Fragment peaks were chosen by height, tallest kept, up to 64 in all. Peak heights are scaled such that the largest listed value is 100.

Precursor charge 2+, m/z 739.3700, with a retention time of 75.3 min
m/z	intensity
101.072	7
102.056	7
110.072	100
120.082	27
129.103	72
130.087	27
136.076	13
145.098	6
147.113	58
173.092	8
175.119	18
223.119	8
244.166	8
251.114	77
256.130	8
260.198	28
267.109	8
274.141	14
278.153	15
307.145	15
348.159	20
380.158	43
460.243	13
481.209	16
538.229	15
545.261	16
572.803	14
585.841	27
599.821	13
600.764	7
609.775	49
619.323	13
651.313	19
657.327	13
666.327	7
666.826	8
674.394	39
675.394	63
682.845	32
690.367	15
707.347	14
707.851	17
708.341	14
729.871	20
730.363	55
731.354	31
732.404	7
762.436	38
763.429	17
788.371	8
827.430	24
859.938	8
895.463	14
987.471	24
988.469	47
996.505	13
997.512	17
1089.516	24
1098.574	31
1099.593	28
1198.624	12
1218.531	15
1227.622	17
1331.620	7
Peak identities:
102.056: imm(E)
110.072: imm(H)
129.103: y1-H2O+
130.087: y1-NH3+
147.113: y1+
260.198: y2+
380.158: b3+
481.209: b4+
538.229: b5+
545.261: b10++
600.764: b11-H2O++
609.775: b11++
619.323: y5+
651.313: b6+
657.327: b12-H2O++
666.327: b12++
666.826: b12++ isotope
690.367: y6+
730.363: prec-H2O++
788.371: b7+
827.430: y7+
997.512: y9+
1089.516: b10+
1098.574: y10+
1218.531: b11+
1331.620: b12+
Potential peptides:
  [Carbamyl]-AHQTGIHATEELK 99%
Formula: C62H100N20O22
Precursor error: -4.5 ppm
Intensity explained: 47%
Backbone bonds with an ion: 9 of 12
Species: Homo sapiens
Observed mass: 1476.725 Da

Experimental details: The biological material was derived from Homo sapiens. Experimental condition: material: cells; extract: HLA class I bound peptides (immunoprecipitation); fraction: SCX fraction 2. Fragmentation method: HCD.